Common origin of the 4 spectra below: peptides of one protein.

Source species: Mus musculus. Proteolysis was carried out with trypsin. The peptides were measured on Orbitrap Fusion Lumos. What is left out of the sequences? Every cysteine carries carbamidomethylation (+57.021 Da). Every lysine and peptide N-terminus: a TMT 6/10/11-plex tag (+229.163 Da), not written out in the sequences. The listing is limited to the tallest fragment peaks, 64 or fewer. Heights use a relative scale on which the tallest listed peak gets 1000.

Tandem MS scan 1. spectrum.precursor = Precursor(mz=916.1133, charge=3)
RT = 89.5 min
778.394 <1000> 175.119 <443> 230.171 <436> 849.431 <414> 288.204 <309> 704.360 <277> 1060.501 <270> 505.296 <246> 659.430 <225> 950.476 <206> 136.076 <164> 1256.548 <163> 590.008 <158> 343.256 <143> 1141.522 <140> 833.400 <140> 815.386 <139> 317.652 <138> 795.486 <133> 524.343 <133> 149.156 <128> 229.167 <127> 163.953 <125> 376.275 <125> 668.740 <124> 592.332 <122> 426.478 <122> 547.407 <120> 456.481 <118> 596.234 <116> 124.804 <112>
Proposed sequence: FQSADATGQELLDGNHEASEEIR
Assignment confidence: secure, 99%
Peak annotations: 778.394 is b5+, 175.119 is y1+, 230.171 is whole tag, 849.431 is b6+, 288.204 is y2+, 704.360 is y6+, 505.296 is b2+, 950.476 is b7+, 1256.548 is y11+, 1141.522 is y10+, 833.400 is y7+, 815.386 is y7-H2O+, 592.332 is b3+

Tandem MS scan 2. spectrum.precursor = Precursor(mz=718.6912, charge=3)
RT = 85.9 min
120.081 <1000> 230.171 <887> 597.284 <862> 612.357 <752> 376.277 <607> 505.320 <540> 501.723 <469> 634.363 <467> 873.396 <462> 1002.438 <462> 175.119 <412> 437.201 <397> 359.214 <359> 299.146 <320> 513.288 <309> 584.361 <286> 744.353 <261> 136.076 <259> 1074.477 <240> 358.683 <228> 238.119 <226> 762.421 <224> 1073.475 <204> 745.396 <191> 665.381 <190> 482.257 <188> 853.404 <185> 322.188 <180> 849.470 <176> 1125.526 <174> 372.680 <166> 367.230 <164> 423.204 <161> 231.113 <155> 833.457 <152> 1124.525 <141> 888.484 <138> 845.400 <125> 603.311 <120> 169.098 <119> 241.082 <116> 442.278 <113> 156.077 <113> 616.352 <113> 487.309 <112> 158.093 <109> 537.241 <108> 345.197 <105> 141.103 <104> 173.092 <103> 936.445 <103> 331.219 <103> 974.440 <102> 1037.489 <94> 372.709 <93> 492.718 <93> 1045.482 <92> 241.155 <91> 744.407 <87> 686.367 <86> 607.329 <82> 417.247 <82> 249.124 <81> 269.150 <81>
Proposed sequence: HDDFEEAFTAQEEK
Assignment confidence: probable, 90%
Peak annotations: 120.081 is Imm-F, 230.171 is whole tag, 597.284 is b3+, 376.277 is y1+, 505.320 is y2+, 501.723 is b6++, 634.363 is y3+, 873.396 is b5+, 1002.438 is b6+, 437.201 is b5++, 299.146 is b3++, 744.353 is b4+, 1074.477 is b7+ isotope, 762.421 is y4+, 1073.475 is b7+, 745.396 is y4-NH3+, 482.257 is b2+, 372.680 is b4++, 367.230 is b1+, 231.113 is internal FT-H2O, 833.457 is y5+, 845.400 is a5+, 616.352 is y3-H2O+, 487.309 is y2-H2O+, 537.241 is b7++, 173.092 is internal TA, 974.440 is a6+, 372.709 is y4-H2O++, 492.718 is b6-H2O++, 1045.482 is a7+, 744.407 is y4-H2O+, 249.124 is internal FT

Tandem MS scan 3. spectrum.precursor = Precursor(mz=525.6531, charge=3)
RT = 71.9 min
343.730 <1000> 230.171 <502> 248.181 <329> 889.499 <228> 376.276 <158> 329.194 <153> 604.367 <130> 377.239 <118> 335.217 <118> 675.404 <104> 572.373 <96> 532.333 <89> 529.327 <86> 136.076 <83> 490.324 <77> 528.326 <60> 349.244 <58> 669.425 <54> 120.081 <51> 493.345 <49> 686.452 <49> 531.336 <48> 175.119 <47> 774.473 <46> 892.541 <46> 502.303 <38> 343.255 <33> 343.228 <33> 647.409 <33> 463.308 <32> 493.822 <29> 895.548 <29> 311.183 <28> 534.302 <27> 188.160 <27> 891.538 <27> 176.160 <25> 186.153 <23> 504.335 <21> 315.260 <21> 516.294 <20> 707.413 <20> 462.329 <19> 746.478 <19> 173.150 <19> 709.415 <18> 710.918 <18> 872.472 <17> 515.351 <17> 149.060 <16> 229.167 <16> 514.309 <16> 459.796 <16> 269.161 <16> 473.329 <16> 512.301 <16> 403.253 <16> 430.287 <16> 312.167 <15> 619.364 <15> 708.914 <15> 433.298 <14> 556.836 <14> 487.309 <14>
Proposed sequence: FLNAVDPGRK
Assignment confidence: secure, 99%
Peak annotations: 343.730 is y4++, 230.171 is whole tag, 889.499 is b6+, 376.276 is y1+, 604.367 is b3+, 377.239 is b1+, 335.217 is y4-NH3++, 675.404 is b4+, 572.373 is y3-NH3+, 490.324 is b2+, 349.244 is a1+, 669.425 is y4-NH3+, 120.081 is Imm-F, 686.452 is y4+, 774.473 is b5+, 647.409 is a4+, 311.183 is internal PGR, 462.329 is a2+, 746.478 is a5+, 872.472 is b6-NH3+, 515.351 is y2-NH3+

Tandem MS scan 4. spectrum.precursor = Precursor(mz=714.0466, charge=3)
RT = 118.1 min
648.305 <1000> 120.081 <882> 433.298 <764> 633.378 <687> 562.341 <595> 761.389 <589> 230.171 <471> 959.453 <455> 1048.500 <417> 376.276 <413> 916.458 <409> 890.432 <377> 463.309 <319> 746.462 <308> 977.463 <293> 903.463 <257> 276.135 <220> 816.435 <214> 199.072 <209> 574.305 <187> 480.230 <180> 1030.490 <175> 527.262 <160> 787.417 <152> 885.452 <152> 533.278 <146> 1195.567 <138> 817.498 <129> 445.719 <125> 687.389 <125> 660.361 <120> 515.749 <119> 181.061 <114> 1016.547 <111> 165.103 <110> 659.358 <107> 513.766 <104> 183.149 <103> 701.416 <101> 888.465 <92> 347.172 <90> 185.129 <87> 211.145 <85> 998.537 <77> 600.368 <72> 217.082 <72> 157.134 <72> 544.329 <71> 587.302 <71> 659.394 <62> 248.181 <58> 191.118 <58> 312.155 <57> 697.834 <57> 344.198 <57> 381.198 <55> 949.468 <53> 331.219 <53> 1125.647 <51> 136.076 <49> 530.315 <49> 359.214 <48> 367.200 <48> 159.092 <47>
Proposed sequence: TSDDIESAFQALAEGK
Assignment confidence: secure, 99%
Peak annotations: 648.305 is b4+, 120.081 is Imm-F, 433.298 is y2+, 633.378 is y4+, 562.341 is y3+, 761.389 is b5+, 230.171 is whole tag, 959.453 is b7-H2O+, 1048.500 is b8+, 376.276 is y1+, 890.432 is b6+, 746.462 is y5+, 977.463 is b7+, 276.135 is internal FQ, 199.072 is internal ES-H2O, 1030.490 is b8-H2O+, 533.278 is b3+, 1195.567 is b9+, 817.498 is y6+, 347.172 is internal AFQ, 185.129 is internal AL, 217.082 is internal ES, 157.134 is internal AL-CO, 544.329 is y3-H2O+, 949.468 is a7+, 331.219 is b1+

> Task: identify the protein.
Spectrin alpha chain, erythrocytic 1 (Spta1, P08032).